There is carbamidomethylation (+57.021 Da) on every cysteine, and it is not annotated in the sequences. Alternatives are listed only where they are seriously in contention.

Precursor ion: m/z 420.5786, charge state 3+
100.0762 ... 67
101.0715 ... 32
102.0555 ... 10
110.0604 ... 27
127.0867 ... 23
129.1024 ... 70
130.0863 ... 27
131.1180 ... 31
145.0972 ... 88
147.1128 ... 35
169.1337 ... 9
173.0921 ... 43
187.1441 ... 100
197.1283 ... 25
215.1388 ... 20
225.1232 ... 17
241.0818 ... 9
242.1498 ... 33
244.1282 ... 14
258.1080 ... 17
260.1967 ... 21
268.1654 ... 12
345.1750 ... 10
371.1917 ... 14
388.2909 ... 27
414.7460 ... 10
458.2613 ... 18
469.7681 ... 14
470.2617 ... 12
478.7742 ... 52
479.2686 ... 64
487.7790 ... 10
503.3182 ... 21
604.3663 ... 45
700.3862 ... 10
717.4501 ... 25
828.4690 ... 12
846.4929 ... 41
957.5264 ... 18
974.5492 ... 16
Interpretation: ATIQELTDKIK
Estimated confidence: 0.99
Other contenders: nothing close
Modified residues: none
Elemental formula: C55H98N14O19
Calculated monoisotopic mass: 1258.7133 Da
Backbone bonds with an ion: 9 of 10
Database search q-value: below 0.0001
Protein: Nonspecific lipid-transfer protein (CCNA_02337, A0A0H3CBU0)
Species: Caulobacter vibrioides
Neutral mass: 1258.714 Da
Peak identities:
| m/z | ion |
|---|---|
| 101.0715 | Q immonium |
| 102.0555 | E immonium |
| 129.1024 | y1-H2O |
| 130.0863 | y1-NH3 |
| 145.0972 | a2 |
| 147.1128 | y1 |
| 173.0921 | b2 |
| 187.1441 | TI-CO internal |
| 197.1283 | TI-H2O internal |
| 215.1388 | TI internal |
| 242.1498 | IQ internal |
| 244.1282 | DK internal |
| 258.1080 | QE internal |
| 260.1967 | y2 |
| 268.1654 | b3-H2O |
| 345.1750 | TDK internal |
| 371.1917 | IQE internal |
| 388.2909 | y3 |
| 414.7460 | y7-H2O(2+) |
| 458.2613 | LTDK internal |
| 478.7742 | y8-H2O(2+) |
| 479.2686 | y8-NH3(2+) |
| 487.7790 | y8(2+) |
| 503.3182 | y4 |
| 604.3663 | y5 |
| 717.4501 | y6 |
| 846.4929 | y7 |
| 957.5264 | y8-NH3 |
| 974.5492 | y8 |

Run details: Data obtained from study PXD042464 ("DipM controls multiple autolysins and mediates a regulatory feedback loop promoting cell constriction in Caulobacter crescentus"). The sample originates from Caulobacter vibrioides. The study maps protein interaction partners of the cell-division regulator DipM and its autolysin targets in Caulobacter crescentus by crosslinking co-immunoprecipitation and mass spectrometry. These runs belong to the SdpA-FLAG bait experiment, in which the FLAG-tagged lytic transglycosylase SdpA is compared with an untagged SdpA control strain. Experimental condition: strain: NA1000 derivative; material: cells; extract: anti-FLAG co-immunoprecipitation after formaldehyde crosslinking. Enzyme used for proteolysis: trypsin. Spectra were acquired by HCD fragmentation; the instrument was Q Exactive Plus.